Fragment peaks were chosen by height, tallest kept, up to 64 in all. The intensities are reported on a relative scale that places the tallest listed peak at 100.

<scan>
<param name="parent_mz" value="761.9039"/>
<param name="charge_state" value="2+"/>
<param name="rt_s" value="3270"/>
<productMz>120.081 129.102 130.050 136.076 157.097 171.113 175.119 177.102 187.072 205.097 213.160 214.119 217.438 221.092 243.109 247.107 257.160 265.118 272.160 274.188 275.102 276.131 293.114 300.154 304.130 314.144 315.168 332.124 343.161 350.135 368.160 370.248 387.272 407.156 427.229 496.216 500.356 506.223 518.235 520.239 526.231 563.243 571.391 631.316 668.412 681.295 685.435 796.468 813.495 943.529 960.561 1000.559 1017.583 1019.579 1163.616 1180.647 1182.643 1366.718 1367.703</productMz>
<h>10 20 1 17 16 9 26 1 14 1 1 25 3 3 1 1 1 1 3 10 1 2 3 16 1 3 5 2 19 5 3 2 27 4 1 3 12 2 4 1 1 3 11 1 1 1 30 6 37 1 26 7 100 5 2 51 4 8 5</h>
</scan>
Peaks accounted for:
y9	1017.583
y10	1180.647
y7	813.495
y6	685.435
y3	387.272
y8	960.561
y1	175.119
b2	214.119
a1	129.102
b3	343.161
immonium Y	136.076
b1	157.097
internal-GE	187.072
y4	500.356
y5	571.391
immonium F	120.081
y2	274.188
y12	1366.718
y9-NH3	1000.559
y7-NH3	796.468
internal-GEY	350.135
a3	315.168
internal-GEYG	407.156
internal-YG	221.092
internal-YGFQ	496.216
internal-QNA	314.144
internal-EY	293.114
b5	563.243
internal-YGF	368.160
y3-NH3	370.248
internal-GEY-H2O	332.124
y10-NH3	1163.616
b4	506.223
internal-EY-H2O	275.102
internal-GF-CO	177.102
y6-NH3	668.412
internal-EY-CO	265.118
internal-QN	243.109
y2-NH3	257.160
y8-NH3	943.529
internal-QNAI	427.229
internal-GF	205.097
internal-LV	213.160
Call: [Carbamyl]-LGEYGFQNAILVR
ID confidence: 70%
Alternatives: [Carbamyl]-LGEYGFQNALIVR 20%
Precursor neutral mass: 1521.793 Da

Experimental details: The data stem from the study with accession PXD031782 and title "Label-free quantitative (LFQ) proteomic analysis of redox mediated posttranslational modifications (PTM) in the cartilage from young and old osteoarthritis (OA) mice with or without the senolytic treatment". The specimen is from Mus musculus. Sample details: strain: C57BL/6; material: knee joint cartilage; health: osteoarthritis (anterior cruciate ligament transection). The protein sample was treated with trypsin for digestion. Run on Q Exactive HF.